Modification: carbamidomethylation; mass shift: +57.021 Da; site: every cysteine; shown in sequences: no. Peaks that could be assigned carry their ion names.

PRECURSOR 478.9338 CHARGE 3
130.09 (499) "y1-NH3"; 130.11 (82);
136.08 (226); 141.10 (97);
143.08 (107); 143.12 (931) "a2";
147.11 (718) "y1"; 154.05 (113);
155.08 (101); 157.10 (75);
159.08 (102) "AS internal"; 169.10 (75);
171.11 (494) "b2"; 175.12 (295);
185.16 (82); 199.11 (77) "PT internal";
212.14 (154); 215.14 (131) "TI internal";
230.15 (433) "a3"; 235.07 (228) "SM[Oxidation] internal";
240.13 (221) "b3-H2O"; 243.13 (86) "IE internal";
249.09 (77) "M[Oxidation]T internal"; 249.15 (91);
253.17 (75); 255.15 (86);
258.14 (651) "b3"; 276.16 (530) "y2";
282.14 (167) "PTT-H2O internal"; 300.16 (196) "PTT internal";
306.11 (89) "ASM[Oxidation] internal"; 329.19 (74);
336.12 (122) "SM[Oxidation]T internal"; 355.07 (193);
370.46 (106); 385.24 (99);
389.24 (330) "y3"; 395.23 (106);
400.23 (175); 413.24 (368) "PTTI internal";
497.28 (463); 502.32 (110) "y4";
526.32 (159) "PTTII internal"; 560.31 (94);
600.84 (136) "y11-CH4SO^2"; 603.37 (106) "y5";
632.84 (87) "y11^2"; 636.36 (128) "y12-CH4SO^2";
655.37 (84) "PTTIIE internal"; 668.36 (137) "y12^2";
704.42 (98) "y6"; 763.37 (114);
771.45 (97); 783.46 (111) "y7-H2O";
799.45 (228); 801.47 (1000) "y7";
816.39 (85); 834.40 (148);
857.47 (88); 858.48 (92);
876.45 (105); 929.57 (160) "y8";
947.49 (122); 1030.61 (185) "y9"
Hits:
- VASM[Oxidation]TKPTTIIEK (prob. 99%)
Modifications: oxidation on M4 | Molecular formula: C62H111N15O21S | Monoisotopic mass: 1433.7800 Da | Precursor mass error: -0.3 ppm | Intensity explained: 69% | Cleavages seen: 12 of 12 | Source protein: Fatty acid-binding protein, heart (FABP3, P05413) | Protein positions: 33-45 | Measured neutral mass: 1433.780 Da | Order not fixed by the main ion series: none

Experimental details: Species: Homo sapiens. Recorded for this sample: clinical group: histologically normal; time: fetal; material: heart; extract: SDS-PAGE gel protein fractionation; method: gel fractionation, LTQ Orbitrap Velos; fraction: 23. MS/MS fragmentation: HCD.